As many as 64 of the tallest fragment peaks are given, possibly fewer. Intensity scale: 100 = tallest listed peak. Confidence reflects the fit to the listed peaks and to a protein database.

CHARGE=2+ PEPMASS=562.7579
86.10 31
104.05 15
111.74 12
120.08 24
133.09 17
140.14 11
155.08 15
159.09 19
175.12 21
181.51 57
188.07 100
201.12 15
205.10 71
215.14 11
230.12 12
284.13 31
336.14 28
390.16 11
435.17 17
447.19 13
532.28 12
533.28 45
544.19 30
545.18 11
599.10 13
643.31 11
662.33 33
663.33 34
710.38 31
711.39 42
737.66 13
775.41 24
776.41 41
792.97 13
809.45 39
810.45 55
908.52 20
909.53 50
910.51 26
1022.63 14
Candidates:
  GPEYLTQMW [secure, 99%]
Monoisotopic mass: 1123.5008 Da
Mass error: +0.4 ppm
Explained intensity: 23%
Bond coverage: 5 of 8
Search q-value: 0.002
Protein: Importin-5 (IPO5, O00410)
Location: 738-746
Precursor neutral mass: 1123.501 Da
Cleavage: one end was not made by the enzyme
Order not shown by the fragments: G1-P2, L5-Q7
Ion assignments: 205.10 y1, 336.14 y2, 155.08 b2, 284.13 b3, 447.19 b4, 643.31 b6-18, 390.16 int(PEY), 86.10 immonium L/I, 104.05 immonium M, 159.09 immonium W

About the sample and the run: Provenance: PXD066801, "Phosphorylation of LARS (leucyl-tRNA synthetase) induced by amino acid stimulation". The sample derives from Homo sapiens. Conditions of this sample: strain: HEK293T; material: cells; genotype: overexpression of FLAG-tagged LARS; extract: anti-FLAG affinity purification, in-gel digest of LARS band. Digestion: trypsin. The instrument was Orbitrap Eclipse.